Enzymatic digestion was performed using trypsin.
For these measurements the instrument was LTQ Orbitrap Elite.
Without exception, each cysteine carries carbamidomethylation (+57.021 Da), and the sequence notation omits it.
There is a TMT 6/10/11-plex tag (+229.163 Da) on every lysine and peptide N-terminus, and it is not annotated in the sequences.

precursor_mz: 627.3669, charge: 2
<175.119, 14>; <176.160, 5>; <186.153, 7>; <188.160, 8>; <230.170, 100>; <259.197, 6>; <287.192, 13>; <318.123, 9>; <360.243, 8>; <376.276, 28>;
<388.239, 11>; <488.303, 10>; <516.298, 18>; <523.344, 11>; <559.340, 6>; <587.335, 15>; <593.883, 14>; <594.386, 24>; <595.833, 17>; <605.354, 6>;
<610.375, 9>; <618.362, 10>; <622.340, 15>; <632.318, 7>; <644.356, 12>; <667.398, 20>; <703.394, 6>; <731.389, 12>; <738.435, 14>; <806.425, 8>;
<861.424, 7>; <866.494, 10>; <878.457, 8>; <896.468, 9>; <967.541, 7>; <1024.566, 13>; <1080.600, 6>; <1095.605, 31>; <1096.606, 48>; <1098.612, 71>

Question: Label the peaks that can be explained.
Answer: {"230.170": "cleaved tag", "259.197": "a1", "287.192": "b1", "360.243": "a2", "376.276": "y1", "388.239": "b2", "488.303": "a4", "516.298": "b4", "523.344": "y2", "559.340": "a5", "587.335": "b5", "610.375": "y3", "618.362": "prec-H2O²⁺", "644.356": "b6", "667.398": "y4", "703.394": "a7", "731.389": "b7", "738.435": "y5", "866.494": "y7", "878.457": "b8", "967.541": "y8"}

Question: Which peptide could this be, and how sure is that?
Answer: GTGAAGSFK
Confidence: confident, 99%
Not ruled out: none close

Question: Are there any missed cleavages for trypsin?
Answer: There are none.

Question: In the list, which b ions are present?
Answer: b1, b2, b4, b5, b6, b7 and b8.